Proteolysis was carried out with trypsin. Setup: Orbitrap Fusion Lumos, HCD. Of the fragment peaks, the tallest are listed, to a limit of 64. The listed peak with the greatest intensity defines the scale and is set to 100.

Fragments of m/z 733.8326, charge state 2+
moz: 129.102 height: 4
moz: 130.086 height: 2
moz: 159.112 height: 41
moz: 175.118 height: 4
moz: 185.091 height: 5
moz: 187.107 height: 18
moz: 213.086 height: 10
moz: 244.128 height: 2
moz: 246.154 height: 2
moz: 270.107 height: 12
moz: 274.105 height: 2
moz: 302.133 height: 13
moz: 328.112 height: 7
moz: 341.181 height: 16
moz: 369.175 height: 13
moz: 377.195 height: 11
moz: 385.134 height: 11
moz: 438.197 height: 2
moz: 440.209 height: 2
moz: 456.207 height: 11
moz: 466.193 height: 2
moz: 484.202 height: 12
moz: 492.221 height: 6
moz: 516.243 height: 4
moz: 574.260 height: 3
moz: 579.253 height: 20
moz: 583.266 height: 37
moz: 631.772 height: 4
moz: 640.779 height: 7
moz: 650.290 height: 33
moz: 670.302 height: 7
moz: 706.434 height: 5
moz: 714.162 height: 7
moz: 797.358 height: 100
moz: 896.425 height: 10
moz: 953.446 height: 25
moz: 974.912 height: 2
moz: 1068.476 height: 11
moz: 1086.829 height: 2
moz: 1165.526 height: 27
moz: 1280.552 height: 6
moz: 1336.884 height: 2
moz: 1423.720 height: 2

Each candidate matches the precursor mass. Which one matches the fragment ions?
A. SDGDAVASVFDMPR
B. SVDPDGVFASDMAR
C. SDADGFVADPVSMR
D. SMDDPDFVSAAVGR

SVDPDGVFASDMAR, choice B. How many b and y ions does each candidate match? 1 for A, 17 for B, 2 for C and 1 for D.

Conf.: confident
What each peak is: y7 = 797.358 | a2 = 159.112 | y11^2 = 583.266 | y6 = 650.290 | y11 = 1165.526 | y9 = 953.446 | y5 = 579.253 | b2 = 187.107 | b3 = 302.133 | int. PDGV = 369.175 | int. PDG = 270.107 | y3 = 377.195 | int. DPDG = 385.134 | y10 = 1068.476 | int. DP = 213.086 | y8 = 896.425 | int. DPD = 328.112 | b7 = 670.302 | y12^2 = 640.779 | y4 = 492.221 | y12 = 1280.552 | int. DP-CO = 185.091 | y1 = 175.118 | y12-H2O^2 = 631.772 | int. PDGVF = 516.243 | y11-H2O^2 = 574.260 | y2 = 246.154